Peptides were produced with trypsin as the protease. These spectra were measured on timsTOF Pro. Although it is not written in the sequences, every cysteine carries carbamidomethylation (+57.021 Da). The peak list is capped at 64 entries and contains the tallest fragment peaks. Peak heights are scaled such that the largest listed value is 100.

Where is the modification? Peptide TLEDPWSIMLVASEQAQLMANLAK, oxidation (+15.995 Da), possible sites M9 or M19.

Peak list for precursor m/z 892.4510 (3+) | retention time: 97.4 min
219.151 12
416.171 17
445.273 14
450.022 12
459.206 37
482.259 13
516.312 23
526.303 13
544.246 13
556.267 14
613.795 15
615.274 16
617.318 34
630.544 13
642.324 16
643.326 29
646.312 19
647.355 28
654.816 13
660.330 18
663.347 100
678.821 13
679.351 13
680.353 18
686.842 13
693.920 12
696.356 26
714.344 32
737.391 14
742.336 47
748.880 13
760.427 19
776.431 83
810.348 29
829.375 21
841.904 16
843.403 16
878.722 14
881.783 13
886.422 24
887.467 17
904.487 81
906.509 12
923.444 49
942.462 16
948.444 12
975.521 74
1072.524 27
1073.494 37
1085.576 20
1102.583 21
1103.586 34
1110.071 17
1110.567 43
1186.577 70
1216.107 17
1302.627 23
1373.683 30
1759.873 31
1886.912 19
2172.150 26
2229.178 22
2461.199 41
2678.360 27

With the modification on M19 there is a fit to y6+ at 663.347, y7+ at 776.431 and y8+ at 904.487; with it on M9 there is not. M19 bears the modification, and the peptide is TLEDPWSIMLVASEQAQLM[Oxidation]ANLAK.

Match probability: 0.99
Annotation:
  663.347 y6+
  776.431 y7+
  904.487 y8+
  975.521 y9+
  1186.577 b10+
  742.336 b6+
  2461.199 y22+
  459.206 b4+
  1073.494 b9+
  1103.586 y10+
  714.344 a6+
  1373.683 y13-NH3+
  1302.627 y12-NH3+
  516.312 y5+
  829.375 b7+
  660.330 y12++
  887.467 y8-NH3+
  942.462 b8+
  445.273 y4+
  686.842 y13-H2O++